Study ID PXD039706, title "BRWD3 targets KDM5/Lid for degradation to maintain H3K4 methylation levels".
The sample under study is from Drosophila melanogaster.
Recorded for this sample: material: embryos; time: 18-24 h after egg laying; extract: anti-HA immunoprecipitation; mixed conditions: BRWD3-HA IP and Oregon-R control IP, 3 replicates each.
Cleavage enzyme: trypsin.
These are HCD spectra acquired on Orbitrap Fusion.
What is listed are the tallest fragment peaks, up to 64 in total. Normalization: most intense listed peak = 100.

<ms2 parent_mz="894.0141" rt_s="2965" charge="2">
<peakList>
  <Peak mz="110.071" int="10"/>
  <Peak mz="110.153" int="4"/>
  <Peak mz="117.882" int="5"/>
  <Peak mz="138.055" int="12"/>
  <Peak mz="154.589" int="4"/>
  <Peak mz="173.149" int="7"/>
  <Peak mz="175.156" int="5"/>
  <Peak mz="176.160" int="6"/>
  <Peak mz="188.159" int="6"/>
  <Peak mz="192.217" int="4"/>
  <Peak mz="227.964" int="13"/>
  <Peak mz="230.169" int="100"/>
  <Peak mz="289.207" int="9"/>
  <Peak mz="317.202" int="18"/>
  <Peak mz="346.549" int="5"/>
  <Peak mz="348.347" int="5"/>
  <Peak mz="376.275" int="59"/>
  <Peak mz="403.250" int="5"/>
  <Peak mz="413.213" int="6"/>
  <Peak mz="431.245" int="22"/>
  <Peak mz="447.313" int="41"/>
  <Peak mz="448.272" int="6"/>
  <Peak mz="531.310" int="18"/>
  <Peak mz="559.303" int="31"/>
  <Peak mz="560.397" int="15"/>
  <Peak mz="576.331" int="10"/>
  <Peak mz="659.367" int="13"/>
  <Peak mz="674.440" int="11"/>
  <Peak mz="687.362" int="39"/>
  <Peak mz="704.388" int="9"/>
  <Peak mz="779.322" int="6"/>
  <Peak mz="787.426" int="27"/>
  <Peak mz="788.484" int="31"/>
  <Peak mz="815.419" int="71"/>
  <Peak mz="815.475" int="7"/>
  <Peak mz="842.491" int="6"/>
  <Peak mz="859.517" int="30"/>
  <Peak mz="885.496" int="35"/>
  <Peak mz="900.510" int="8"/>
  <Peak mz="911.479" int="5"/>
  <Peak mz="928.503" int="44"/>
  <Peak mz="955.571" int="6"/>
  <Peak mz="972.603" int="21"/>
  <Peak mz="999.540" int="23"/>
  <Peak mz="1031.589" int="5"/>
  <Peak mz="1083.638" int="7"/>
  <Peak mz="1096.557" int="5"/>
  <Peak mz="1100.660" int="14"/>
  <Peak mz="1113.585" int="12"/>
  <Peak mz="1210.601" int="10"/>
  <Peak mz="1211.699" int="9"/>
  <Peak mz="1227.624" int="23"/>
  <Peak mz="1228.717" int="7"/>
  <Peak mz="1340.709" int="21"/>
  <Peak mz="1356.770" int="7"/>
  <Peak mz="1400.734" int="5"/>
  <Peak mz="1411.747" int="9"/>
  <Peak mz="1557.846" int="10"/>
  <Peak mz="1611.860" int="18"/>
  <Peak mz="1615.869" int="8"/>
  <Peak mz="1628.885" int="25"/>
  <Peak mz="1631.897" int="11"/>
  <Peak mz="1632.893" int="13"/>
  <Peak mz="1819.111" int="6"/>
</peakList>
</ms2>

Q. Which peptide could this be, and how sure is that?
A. {"[+229.1629]-SNQQQLANNLAK[+229.1629]": "near certain"}

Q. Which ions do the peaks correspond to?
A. {"376.275": "y1", "447.313": "y2", "560.397": "y3", "674.440": "y4", "788.484": "y5", "859.517": "y6", "972.603": "y7", "1100.660": "y8", "1228.717": "y9", "1356.770": "y10", "317.202": "b1", "431.245": "b2", "559.303": "b3", "687.362": "b4", "815.419": "b5", "928.503": "b6", "999.540": "b7", "1113.585": "b8", "1227.624": "b9", "1340.709": "b10", "1411.747": "b11", "842.491": "y6-NH3", "955.571": "y7-NH3", "1083.638": "y8-NH3", "1211.699": "y9-NH3", "911.479": "b6-NH3", "1096.557": "b8-NH3", "1210.601": "b9-NH3", "289.207": "a1", "403.250": "a2", "531.310": "a3", "659.367": "a4", "787.426": "a5", "900.510": "a6", "885.496": "precursor-NH3^2", "413.213": "internal LANN", "230.169": "intact tag"}

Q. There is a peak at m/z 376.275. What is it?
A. m/z 376.275 corresponds to y1, i.e. the last residue (K), charge 1+.